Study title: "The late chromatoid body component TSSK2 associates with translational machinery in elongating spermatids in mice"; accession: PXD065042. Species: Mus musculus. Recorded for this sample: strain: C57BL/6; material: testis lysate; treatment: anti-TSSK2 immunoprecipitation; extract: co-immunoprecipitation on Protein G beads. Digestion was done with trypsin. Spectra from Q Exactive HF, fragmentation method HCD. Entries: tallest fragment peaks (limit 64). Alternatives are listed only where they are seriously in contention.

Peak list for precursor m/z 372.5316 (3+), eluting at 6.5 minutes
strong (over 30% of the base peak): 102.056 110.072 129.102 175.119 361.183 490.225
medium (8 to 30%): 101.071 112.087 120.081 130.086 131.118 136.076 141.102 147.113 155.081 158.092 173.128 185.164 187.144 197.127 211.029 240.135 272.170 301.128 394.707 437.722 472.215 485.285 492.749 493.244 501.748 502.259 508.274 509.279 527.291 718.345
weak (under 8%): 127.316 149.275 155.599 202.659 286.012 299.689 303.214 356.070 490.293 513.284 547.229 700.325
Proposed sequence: LQREVEGER
P(correct): 99%
PTMs: none; Theoretical neutral mass: 1114.5731 Da; Mass error: -0.1 ppm; Intensity explained: 44%; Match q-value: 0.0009; Residues the ladder does not order: R3-E4, G7-E8
Ion assignments: y1 175.119; y3 361.183; y4 490.225; E immonium 102.056; y4-H2O 472.215; y8(2+) 501.748; b4 527.291; R-NH3 immonium 112.087; Q immonium 101.071; y1-NH3 158.092; b4-H2O 509.279; y8-H2O(2+) 492.749; y7(2+) 437.722; y6-H2O 700.325